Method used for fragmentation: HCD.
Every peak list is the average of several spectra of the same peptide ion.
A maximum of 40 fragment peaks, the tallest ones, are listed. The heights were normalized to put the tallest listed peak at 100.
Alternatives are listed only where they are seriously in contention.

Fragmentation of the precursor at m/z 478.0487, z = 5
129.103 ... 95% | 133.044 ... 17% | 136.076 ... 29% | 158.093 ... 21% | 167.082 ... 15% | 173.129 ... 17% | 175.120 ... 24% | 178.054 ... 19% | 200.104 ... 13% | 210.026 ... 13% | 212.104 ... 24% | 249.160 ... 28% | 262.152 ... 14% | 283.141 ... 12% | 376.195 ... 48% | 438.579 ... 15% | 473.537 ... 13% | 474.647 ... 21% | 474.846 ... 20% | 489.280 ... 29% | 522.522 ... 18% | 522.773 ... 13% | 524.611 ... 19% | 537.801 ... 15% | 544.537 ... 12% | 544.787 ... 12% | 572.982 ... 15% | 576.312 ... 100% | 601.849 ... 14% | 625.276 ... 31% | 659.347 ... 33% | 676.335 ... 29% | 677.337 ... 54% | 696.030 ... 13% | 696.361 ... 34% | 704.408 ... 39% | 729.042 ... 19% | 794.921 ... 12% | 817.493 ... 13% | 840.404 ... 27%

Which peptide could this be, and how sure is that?
PNAQC[+57.0215]VKQEEKEQIKSLNSR [99%]

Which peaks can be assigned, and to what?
[(133.044, "C(cam) immonium"), (158.093, "y1-NH3"), (175.120, "y1"), (200.104, "int(AQ)"), (212.104, "b2"), (262.152, "y2"), (283.141, "b3"), (376.195, "y3"), (474.647, "prec-NH3^5"), (474.846, "prec-NH3^5 M+1"), (489.280, "y4"), (537.801, "y9++"), (572.982, "y14+++"), (576.312, "y5"), (601.849, "y10++"), (659.347, "y16+++"), (704.408, "y6"), (794.921, "y13++"), (817.493, "y7")]

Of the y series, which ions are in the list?
y1, y2, y3, y4, y5, y6, y7, y9, y10, y13, y14 and y16.

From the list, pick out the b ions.
b2 and b3.

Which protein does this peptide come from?
Keratin, type II cuticular Hb3 (KRT83, P78385), residues 102 to 121 (other genes whose proteins hold it: 3).

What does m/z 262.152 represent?
m/z: 262.152 | Ion: y2 | Description: the last 2 residues (SR), charge 1+